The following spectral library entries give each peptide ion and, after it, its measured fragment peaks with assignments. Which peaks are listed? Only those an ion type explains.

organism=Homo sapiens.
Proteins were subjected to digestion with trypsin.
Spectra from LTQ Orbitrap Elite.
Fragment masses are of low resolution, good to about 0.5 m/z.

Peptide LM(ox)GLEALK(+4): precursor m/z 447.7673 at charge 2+
[
(151.0 44) (y1)
(233.1 26) (a2)
(244.0 84) (b2-NH3)
(261.0 128) (b2)
(264.1 39) (y2)
(335.2 68) (y3)
(431.1 252) (b4)
(438.7 1000) (p-H2O++)
(631.4 94) (b6)
(634.3 852) (y6)
(635.4 117) (y6 isotope)
(744.3 58) (b7)
(781.4 175) (y7)
(782.4 31) (y7 isotope)
]
Confidence: very strong

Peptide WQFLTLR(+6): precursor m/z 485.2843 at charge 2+
[
(181.1 31) (y1)
(294.2 39) (y2)
(298.1 240) (b2-NH3)
(315.1 347) (b2)
(383.3 37) (y6-H2O++)
(395.2 52) (y3)
(462.3 116) (b3)
(476.8 431) (p-H2O++)
(508.4 124) (y4)
(655.5 1000) (y5)
(656.5 183) (y5 isotope)
(766.5 56) (y6-NH3)
(767.6 32) (y6-NH3 isotope)
(783.6 53) (y6)
(784.5 12) (y6 isotope)
]
Confidence: very strong